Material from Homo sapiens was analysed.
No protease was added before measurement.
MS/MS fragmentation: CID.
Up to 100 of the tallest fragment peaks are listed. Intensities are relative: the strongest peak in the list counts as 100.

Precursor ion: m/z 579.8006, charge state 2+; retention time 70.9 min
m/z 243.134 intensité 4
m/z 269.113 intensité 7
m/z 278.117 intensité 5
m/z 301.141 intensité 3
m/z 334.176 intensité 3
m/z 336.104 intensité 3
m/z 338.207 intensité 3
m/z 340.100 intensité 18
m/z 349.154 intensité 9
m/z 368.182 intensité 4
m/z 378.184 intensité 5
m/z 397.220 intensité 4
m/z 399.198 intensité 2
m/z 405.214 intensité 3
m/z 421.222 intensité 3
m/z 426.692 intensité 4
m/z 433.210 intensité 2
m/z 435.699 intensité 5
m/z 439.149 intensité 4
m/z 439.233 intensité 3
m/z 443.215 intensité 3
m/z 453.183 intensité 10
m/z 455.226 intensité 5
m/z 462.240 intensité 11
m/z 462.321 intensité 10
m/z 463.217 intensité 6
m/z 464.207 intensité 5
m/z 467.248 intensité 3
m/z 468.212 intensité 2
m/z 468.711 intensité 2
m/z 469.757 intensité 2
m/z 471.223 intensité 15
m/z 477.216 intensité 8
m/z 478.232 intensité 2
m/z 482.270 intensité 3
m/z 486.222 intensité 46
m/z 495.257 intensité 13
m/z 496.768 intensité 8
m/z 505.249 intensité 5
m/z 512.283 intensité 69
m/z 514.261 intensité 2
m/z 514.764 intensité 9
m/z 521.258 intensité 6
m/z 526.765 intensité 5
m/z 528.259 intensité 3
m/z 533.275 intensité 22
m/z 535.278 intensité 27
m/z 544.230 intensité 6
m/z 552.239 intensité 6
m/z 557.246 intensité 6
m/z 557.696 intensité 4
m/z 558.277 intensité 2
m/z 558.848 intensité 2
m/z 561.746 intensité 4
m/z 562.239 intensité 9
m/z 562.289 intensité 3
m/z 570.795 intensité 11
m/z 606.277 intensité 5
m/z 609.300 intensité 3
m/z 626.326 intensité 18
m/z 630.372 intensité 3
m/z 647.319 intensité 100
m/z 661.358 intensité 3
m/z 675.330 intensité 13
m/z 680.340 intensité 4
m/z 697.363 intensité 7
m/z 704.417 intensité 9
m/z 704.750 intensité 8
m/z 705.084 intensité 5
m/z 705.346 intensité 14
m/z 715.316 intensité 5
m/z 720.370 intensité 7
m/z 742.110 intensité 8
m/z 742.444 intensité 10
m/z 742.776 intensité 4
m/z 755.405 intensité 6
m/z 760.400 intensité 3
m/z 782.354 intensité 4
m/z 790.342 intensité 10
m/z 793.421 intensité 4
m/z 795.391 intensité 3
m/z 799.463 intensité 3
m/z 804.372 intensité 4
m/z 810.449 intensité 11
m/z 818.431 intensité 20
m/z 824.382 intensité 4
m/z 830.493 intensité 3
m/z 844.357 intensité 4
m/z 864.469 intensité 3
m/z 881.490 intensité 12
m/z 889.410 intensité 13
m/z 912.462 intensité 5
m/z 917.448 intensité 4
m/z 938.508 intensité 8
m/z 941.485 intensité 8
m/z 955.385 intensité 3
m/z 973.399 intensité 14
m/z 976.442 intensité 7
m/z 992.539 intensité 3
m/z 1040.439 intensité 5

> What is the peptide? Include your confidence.
GLNNINALAGMA, probability 99%

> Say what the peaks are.
y3 +GMA 278.117, y4 +A 349.154, y5 +L 462.240, y6 +A 533.275, y7 +N 647.319, y8 +I 760.400, b4 399.198, b5 +I 512.283, b6 +N 626.326, b7 +A 697.363, b8 +L 810.449, b9 +A 881.490, b10 +G 938.508, b5-NH3 495.257, b6-NH3 609.300, b7-NH3 680.340, b8-NH3 793.421, precursor-H2O++ 570.795
Probably co-isolated: ERLDLQWSL, charge 2, m/z 580.31; its peaks: y3 405.214, b4 514.261, b6 755.405, b7 941.485